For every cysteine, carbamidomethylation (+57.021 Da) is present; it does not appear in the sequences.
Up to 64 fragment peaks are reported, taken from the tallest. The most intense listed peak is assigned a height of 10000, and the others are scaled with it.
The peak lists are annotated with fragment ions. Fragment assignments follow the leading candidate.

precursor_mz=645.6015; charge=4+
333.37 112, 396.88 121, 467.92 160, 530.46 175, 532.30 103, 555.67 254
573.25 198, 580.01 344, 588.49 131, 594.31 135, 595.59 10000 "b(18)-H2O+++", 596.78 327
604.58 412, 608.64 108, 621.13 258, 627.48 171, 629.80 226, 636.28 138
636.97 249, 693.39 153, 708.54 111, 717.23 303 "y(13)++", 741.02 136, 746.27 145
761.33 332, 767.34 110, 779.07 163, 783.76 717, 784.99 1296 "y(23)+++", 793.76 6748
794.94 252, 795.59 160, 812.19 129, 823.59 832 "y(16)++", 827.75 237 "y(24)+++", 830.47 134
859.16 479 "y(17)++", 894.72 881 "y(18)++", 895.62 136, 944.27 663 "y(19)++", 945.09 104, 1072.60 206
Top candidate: VKDNHVVAAGGVEKAVRAARQAADF [99%]
Modifications: none
Formula: C111H183N37O34
Explained intensity: 52%
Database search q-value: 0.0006
Protein: Nicotinate-nucleotide pyrophosphorylase [carboxylating] (QPRT, Q15274)
Position in protein: 170-194
Species: Homo sapiens
Measured neutral mass: 2578.377 Da
Stretches of unproven order: D3-V6, G10-V12, E13-F25

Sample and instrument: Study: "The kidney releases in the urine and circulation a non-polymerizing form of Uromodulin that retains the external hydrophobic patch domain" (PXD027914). Organism of origin: Homo sapiens. Experimental condition: method: Orbitrap Fusion Lumos, chymotrypsin digest, CID. Proteins were cut into peptides with chymotrypsin. Fragmented by CID. MS2 resolution: low (0.5 m/z tolerance).